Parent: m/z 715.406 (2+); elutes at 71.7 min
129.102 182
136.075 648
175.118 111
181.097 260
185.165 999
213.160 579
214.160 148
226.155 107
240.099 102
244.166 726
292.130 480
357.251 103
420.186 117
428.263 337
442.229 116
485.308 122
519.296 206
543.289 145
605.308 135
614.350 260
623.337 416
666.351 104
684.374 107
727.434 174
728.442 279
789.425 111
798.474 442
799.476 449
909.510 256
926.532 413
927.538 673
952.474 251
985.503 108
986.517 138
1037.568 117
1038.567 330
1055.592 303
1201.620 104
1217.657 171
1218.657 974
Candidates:
* VIYQQALEQLPK, probability 0.99
Mods: none
Calculated mass: 1428.7977 Da
Explained intensity: 55%
Cleavages seen: 8 of 11
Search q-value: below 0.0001
From protein: Crooked neck family 1 protein isoform 2, putative (TGME49_269200, S8EY47)
Organism: Toxoplasma gondii
Observed mass: 1428.797 Da
Residues whose order the peaks leave open: V1-I2, Y3-Q4, P11-K12
Peak labels: a2 185.165, y2 244.166, imm. Y 136.075, b2 213.160, int(YQ) 292.130, y7 M+1 799.476, y7 798.474, y8 926.532, y5 614.350, y8-NH3 909.510, y1-H2O 129.102, y6 727.434, y10 1217.657, y4 485.308, int(YQQ) 420.186, y9-NH3 1037.568, int(QALE) 442.229, y2-H2O 226.155, y3 357.251

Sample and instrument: Sample organism: Toxoplasma gondii ME49. Conditions of this sample: strain: ME49; extract: in-gel tryptic digest. The peptides result from digestion with trypsin. What were the spectra measured on? Orbitrap Eclipse.